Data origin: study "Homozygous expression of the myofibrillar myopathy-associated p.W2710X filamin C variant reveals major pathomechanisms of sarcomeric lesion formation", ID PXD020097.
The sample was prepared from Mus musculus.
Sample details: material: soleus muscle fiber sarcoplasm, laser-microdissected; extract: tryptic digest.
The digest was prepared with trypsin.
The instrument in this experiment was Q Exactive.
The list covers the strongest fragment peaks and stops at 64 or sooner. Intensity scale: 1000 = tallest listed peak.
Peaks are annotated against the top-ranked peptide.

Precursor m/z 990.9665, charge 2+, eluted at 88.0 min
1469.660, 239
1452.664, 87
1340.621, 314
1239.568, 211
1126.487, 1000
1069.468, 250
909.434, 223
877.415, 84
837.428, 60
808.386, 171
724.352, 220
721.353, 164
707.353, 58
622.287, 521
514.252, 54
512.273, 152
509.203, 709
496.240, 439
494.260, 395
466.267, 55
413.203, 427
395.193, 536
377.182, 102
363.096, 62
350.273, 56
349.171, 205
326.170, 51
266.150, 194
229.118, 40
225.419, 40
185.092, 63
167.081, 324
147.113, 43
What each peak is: 147.113 -> y1 +K, 349.171 -> y3 +SD, 509.203 -> y4 +C(cam), 622.287 -> y5 +I, 721.353 -> y6 +V, 808.386 -> y7 +S, 909.434 -> y8 +T, 1069.468 -> y9 +C(cam), 1126.487 -> y10 +G, 1239.568 -> y11 +L, 1340.621 -> y12 +T, 1469.660 -> y13 +E, 229.118 -> b2 +(fo)-SL, 326.170 -> b3 +P, 413.203 -> b4 +S, 512.273 -> b5 +V, 395.193 -> b4-H2O, 494.260 -> b5-H2O, 724.352 -> b7-H2O, 837.428 -> b8-H2O, 167.081 -> internal PS-H2O, 185.092 -> internal PS, 363.096 -> internal C(cam)SD, 514.252 -> internal PSVET
Potential peptides: {"(fo)-SLPSVETLGC(cam)TSVIC(cam)SDK": "85%", "another sequence or form": "15%"}
PTMs: formylation on the N-terminus, carbamidomethylation on C10 and carbamidomethylation on C15; Elemental formula: C81H137N21O32S2; Theoretical neutral mass: 1979.9180 Da; Precursor mass error: +0.2 ppm; Intensity explained: 85%; Cleavages seen: 15 of 17; Measured neutral mass: 1979.918 Da; Order not fixed by the main ion series: S1-L2, S16-D17